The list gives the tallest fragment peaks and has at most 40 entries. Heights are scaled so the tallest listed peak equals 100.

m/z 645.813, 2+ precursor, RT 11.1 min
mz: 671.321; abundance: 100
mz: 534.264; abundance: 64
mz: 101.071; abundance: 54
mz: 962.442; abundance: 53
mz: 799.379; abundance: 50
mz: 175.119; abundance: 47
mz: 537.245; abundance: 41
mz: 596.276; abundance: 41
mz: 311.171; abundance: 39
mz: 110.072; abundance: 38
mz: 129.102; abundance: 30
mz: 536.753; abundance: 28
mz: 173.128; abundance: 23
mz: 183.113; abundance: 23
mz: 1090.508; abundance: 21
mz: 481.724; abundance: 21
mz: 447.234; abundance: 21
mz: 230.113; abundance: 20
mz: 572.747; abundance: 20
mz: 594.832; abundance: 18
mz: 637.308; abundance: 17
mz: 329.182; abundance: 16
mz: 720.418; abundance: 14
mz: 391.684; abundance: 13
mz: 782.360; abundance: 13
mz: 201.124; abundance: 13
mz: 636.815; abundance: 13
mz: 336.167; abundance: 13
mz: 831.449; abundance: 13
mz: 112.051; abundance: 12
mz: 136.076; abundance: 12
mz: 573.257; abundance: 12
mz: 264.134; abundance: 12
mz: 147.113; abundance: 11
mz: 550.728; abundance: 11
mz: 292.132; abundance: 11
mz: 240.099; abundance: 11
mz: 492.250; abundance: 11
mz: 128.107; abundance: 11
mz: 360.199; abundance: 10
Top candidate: VTQYQHSSGQR
Match confidence: 99%
Mods: none
Formula: C53H83N19O19
Explained intensity: 84%
Bond coverage: 9 of 10
Protein: Protein transport protein Sec23A (SEC23A, Q15436)
Precursor neutral mass: 1289.611 Da
Order not shown by the fragments: G9-Q10
Assigned peaks:
mz: 671.321; abundance: 100; annotation: y6
mz: 534.264; abundance: 64; annotation: y5
mz: 101.071; abundance: 54; annotation: immonium Q
mz: 962.442; abundance: 53; annotation: y8
mz: 799.379; abundance: 50; annotation: y7
mz: 175.119; abundance: 47; annotation: y1
mz: 537.245; abundance: 41; annotation: y9-NH3²⁺
mz: 596.276; abundance: 41; annotation: y10²⁺
mz: 311.171; abundance: 39; annotation: b3-H2O
mz: 110.072; abundance: 38; annotation: immonium H
mz: 129.102; abundance: 30; annotation: none
mz: 536.753; abundance: 28; annotation: y9-H2O²⁺
mz: 173.128; abundance: 23; annotation: a2
mz: 183.113; abundance: 23; annotation: b2-H2O
mz: 1090.508; abundance: 21; annotation: y9
mz: 481.724; abundance: 21; annotation: y8²⁺
mz: 447.234; abundance: 21; annotation: y4
mz: 230.113; abundance: 20; annotation: internal TQ
mz: 572.747; abundance: 20; annotation: none
mz: 594.832; abundance: 18; annotation: none
mz: 637.308; abundance: 17; annotation: parent-NH3²⁺
mz: 329.182; abundance: 16; annotation: b3
mz: 720.418; abundance: 14; annotation: none
mz: 391.684; abundance: 13; annotation: y7-NH3²⁺
mz: 782.360; abundance: 13; annotation: y7-NH3
mz: 201.124; abundance: 13; annotation: b2
mz: 636.815; abundance: 13; annotation: parent-H2O²⁺
mz: 336.167; abundance: 13; annotation: y6²⁺
mz: 831.449; abundance: 13; annotation: none
mz: 112.051; abundance: 12; annotation: none
mz: 136.076; abundance: 12; annotation: immonium Y
mz: 573.257; abundance: 12; annotation: none
mz: 264.134; abundance: 12; annotation: internal QY-CO
mz: 147.113; abundance: 11; annotation: none
mz: 550.728; abundance: 11; annotation: none
mz: 292.132; abundance: 11; annotation: internal QY
mz: 240.099; abundance: 11; annotation: none
mz: 492.250; abundance: 11; annotation: b4
mz: 128.107; abundance: 11; annotation: none
mz: 360.199; abundance: 10; annotation: y3

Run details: Organism of origin: Homo sapiens. Recorded for this sample: run type: fraction series; strain: MHCC97H; material: cells; health: hepatocellular carcinoma; method: Q Exactive, data-dependent LC-MS/MS. Precursors were fragmented using HCD.